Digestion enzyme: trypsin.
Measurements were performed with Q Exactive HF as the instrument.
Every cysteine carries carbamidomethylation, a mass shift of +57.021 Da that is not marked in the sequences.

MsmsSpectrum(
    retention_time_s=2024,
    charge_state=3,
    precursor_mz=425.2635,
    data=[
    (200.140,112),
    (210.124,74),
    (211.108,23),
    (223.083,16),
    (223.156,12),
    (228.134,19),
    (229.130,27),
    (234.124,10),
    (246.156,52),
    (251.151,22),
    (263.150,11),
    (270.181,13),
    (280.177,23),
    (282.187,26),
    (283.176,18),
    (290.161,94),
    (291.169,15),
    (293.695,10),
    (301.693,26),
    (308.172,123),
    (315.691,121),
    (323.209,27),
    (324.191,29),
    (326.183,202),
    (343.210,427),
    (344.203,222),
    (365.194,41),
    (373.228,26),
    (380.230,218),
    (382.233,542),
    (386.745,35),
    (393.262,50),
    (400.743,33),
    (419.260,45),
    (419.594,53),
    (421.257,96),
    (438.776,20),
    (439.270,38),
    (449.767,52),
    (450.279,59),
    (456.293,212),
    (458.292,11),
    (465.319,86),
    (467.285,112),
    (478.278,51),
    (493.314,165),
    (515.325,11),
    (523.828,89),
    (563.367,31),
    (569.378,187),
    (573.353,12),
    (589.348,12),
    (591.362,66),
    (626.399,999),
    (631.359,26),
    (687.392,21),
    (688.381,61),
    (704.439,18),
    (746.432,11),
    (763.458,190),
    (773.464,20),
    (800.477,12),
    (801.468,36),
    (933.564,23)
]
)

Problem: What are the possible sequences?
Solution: QVLGIHGLLPAR, 0.99

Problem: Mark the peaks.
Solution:
200.140 a2+
210.124 b2-H2O+
211.108 b2-NH3+
223.156 int. IH-CO
228.134 b2+
229.130 y2-NH3+
246.156 y2+
251.151 int. IH
270.181 int. VLG
308.172 int. GIH
315.691 b6-H2O++
323.209 b3-H2O+
324.191 b3-NH3+
326.183 y3-NH3+
343.210 y3+
344.203 b7-H2O++
365.194 int. GIHG
380.230 b4-H2O+
382.233 y7++
400.743 b8-H2O++
419.260 precursor-H2O+++
419.594 precursor-H2O+++ 13C
421.257 int. LGIH
438.776 y8++
439.270 y4-NH3+
456.293 y4+
467.285 y9++
493.314 b5-H2O+
523.828 y10++
569.378 y5+
626.399 y6+
631.359 b6-NH3+
687.392 b7-H2O+
688.381 b7-NH3+
746.432 y7-NH3+
763.458 y7+
800.477 b8-H2O+
801.468 b8-NH3+
933.564 y9+